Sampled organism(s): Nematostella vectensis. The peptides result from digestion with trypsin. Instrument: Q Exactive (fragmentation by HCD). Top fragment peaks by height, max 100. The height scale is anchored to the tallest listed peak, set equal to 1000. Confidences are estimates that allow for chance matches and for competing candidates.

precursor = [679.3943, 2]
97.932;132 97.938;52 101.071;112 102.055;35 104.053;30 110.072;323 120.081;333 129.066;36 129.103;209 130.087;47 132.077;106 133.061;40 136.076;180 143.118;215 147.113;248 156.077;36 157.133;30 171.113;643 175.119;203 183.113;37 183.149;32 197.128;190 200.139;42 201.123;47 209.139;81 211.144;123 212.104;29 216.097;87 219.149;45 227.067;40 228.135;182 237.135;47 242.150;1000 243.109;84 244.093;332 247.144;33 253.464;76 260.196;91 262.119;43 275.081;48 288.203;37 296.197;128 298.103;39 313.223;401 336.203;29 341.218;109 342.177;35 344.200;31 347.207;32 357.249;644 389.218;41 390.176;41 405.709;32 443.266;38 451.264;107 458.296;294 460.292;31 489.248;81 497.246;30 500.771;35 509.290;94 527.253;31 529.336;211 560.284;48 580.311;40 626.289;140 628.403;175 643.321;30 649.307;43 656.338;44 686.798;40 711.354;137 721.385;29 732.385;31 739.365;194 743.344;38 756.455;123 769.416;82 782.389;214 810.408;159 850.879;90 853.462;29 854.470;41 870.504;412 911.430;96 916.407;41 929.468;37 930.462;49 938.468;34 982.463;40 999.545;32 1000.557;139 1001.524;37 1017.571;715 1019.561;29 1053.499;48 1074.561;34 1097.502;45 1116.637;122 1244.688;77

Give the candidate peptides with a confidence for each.
LGAVFNQVATPLK 99%

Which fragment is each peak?
147.11: y1
260.20: y2
357.25: y3
458.30: y4
529.34: y5
628.40: y6
756.46: y7
870.50: y8
1017.57: y9
509.29: y9++
1116.64: y10
1244.69: y12
171.11: b2
242.15: b3
341.22: b4
129.10: y1-H2O
130.09: y1-NH3
500.77: y9-NH3++
143.12: a2
313.22: a4
129.07: internal GA
183.15: internal PL-CO
200.14: internal QV-CO
211.14: internal PL
219.15: internal VF-CO
228.14: internal QV
243.11: internal NQ
247.14: internal VF
262.12: internal FN
342.18: internal NQV
390.18: internal FNQ
489.25: internal VFNQ
101.07: Q immonium
120.08: F immonium

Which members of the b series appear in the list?
b2, b3 and b4.

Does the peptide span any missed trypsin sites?
The peptide contains none.

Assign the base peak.
The peak at m/z 242.150 belongs to b3, i.e. the first 3 residues (LGA), charge 1+.

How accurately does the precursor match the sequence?
The theoretical value, m/z 679.3955, yields a relative error of -1.8 ppm.